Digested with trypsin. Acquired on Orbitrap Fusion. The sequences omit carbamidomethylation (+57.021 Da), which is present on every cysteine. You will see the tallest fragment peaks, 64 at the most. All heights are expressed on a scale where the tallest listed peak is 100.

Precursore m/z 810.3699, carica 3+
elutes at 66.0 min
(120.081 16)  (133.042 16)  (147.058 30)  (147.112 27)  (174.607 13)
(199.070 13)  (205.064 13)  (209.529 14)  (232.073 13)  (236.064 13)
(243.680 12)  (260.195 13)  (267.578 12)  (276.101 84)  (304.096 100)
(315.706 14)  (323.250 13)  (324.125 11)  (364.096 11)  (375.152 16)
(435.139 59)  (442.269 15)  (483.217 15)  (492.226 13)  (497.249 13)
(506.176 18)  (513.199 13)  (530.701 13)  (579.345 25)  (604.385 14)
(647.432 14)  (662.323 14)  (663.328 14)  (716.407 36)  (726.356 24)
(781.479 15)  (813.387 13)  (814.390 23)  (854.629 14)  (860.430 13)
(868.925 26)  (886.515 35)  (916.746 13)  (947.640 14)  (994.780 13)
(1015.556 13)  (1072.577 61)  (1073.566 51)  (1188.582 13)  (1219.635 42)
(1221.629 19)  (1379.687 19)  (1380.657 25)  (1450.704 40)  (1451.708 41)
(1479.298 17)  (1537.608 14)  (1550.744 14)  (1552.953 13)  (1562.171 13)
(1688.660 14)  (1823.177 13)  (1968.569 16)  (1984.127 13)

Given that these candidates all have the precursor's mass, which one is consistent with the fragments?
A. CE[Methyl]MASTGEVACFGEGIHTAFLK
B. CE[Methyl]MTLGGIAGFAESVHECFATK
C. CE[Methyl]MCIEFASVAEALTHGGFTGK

Answer: A
Compare the matched b and y ions: 13 for A, 3 for B and 4 for C.

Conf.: good
Ions assigned:
Imm-F 120.08
a1 133.04
y1 147.11
int. AC 232.07
y2 260.20
a2 276.10
b2 304.10
int. STGE 375.15
b3 435.14
b4 506.18
y5 579.35
y6 716.41
y8 886.52
y9 1015.56
y10 1072.58
y11 1219.64
y12 1379.69
y13 1450.70
y13 13C 1451.71